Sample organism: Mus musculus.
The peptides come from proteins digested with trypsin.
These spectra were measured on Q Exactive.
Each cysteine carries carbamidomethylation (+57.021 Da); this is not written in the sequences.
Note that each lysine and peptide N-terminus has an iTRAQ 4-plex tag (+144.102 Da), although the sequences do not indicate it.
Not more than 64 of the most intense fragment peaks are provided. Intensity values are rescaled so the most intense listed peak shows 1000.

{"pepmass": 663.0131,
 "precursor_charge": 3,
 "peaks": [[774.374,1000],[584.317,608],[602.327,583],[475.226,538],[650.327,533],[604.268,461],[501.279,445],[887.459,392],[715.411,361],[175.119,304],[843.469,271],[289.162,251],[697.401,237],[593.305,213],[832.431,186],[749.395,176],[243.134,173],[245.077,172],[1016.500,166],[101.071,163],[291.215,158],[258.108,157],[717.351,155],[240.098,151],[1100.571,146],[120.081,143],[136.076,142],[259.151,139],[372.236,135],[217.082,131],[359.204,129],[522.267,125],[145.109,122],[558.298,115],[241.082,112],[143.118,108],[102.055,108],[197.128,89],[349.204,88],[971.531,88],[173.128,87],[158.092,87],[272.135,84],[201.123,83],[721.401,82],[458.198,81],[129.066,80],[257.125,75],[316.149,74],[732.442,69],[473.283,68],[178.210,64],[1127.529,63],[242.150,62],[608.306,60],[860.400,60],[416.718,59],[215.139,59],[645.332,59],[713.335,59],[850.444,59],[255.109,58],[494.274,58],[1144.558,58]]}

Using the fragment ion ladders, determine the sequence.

The precursor at m/z 663.0131, charge 3+, has a neutral mass of 1986.017 Da.

y ladder (C-terminus first), start = water + proton (19.018):
y1 175.119: +156.101 = R
y2 289.162: +114.043 = N
y? 475.226: +186.064 = possibly W, or A + D, or E + G
y? 604.268: +129.042 = E
y? 717.351: +113.083 = L/I
y? 774.374: +57.023 = G
y? 887.459: +113.085 = L/I
y? 1016.500: +129.041 = E
y? 1144.558: +128.058 = Q
From the end of the y ladder to the whole peptide (MH+): 842.47 = an unresolved gap

For the b series, read from the N-terminus and start from a proton (1.007):
b1 259.151: +258.144 = N with the terminal +144.10
b2 372.236: +113.085 = L/I
b3 501.279: +129.043 = E
b4 602.327: +101.048 = T
b5 715.411: +113.084 = L/I
b6 843.469: +128.058 = Q
b7 971.531: +128.062 = Q
b8 1100.571: +129.040 = E

Partial sequence: NLETLQQELGLE[gap 186.064]NR. Read L as L or I.

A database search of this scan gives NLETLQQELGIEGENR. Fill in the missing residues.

GE weighs 186.064, for the gap of 186.064.
Calculated mass 1986.014 Da; observed 1986.017 Da.

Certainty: high
Peak assignments: 175.119 (y1), 289.162 (y2), 475.226 (y4), 604.268 (y5), 717.351 (y6), 774.374 (y7), 887.459 (y8), 1016.500 (y9), 1144.558 (y10), 259.151 (b1), 372.236 (b2), 501.279 (b3), 602.327 (b4), 715.411 (b5), 843.469 (b6), 971.531 (b7), 1100.571 (b8), 158.092 (y1-NH3), 272.135 (y2-NH3), 458.198 (y4-NH3), 1127.529 (y10-NH3), 584.317 (b4-H2O), 697.401 (b5-H2O), 473.283 (a3), 197.128 (TL-H2O internal), 215.139 (TL internal), 240.098 (QE-H2O internal), 242.150 (LQ internal), 243.134 (LE internal), 257.125 (QQ internal), 258.108 (QE internal), 101.071 (imm Q), 102.055 (imm E), 145.109 (cleaved tag)